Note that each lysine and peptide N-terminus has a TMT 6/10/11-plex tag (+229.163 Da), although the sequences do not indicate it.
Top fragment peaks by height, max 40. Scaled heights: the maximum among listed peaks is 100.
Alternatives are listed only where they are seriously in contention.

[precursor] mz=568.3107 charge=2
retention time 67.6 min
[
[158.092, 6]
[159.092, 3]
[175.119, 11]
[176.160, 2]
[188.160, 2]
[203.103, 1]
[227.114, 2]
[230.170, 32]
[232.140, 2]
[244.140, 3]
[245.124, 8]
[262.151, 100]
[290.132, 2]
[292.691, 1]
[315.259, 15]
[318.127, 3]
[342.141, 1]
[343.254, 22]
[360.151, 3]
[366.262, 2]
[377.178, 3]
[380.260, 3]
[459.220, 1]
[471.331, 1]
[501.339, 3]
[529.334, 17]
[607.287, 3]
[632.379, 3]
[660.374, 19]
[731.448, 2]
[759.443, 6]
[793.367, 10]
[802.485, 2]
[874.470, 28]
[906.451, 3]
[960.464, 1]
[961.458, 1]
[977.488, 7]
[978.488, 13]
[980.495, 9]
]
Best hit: IWMVDSR (prob. 99%)
Formula: C48[13C]4H83N12[15N]O13S
Mass error: +0.9 ppm
Backbone bonds with an ion: 6 of 6
Fragment ions: 158.092 (y1-NH3) | 159.092 (imm(W)) | 175.119 (y1) | 230.170 (intact tag) | 244.140 (y2-H2O) | 245.124 (y2-NH3) | 262.151 (y2) | 290.132 (internal WM-CO) | 315.259 (a1) | 318.127 (internal WM) | 343.254 (b1) | 360.151 (y3-NH3) | 377.178 (y3) | 459.220 (y4-NH3) | 501.339 (a2) | 529.334 (b2) | 607.287 (y5) | 632.379 (a3) | 660.374 (b3) | 731.448 (a4) | 759.443 (b4) | 793.367 (y6) | 874.470 (b5)

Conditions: Species sampled: Drosophila melanogaster. The sample: run type: fraction series; strain: w1118; material: thorax (skeletal muscle), male; mixed conditions: age 1 week and 8 weeks; fraction: 10. The peptides come from proteins digested with trypsin. These are HCD spectra acquired on Orbitrap Fusion.